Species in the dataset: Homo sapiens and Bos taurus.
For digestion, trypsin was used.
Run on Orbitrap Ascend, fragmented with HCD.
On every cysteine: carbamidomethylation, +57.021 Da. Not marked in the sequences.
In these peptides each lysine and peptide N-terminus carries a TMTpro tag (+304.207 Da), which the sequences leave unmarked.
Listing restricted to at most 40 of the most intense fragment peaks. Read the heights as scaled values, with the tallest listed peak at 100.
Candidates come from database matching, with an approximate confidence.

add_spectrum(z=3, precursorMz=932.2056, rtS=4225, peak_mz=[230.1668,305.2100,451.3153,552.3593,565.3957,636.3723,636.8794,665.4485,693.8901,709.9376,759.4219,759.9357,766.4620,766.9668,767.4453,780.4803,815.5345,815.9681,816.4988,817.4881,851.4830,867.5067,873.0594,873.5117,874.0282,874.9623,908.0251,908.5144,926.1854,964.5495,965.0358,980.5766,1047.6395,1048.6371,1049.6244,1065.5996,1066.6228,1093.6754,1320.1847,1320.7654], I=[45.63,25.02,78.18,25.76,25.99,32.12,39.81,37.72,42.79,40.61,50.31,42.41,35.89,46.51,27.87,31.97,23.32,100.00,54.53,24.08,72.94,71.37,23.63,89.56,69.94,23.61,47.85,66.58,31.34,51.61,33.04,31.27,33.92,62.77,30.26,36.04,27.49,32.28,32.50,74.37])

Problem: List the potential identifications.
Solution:
  KNGGLGHMNIALLSDLTK (very strong, 99%)

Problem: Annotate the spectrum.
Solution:
451.3153  y1
552.3593  y2
665.4485  y3
780.4803  y4
867.5067  y5
980.5766  y6
1093.6754  y7
636.8794  b7^2
759.4219  b9^2
815.9681  b10^2
851.4830  b11^2
908.0251  b12^2
964.5495  b13^2
1065.5996  b15^2
693.8901  b8-17^2
305.2100  intact tag

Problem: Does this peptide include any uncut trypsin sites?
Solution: Missed cleavage count: 1; located after K1.

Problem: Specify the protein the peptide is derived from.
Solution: Thioredoxin-dependent peroxide reductase, mitochondrial (PRDX3, P30048, Homo sapiens), residues 149 to 166; it is shared, with other genes numbering 1.

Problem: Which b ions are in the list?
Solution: b7, b9, b10, b11, b12, b13 and b15.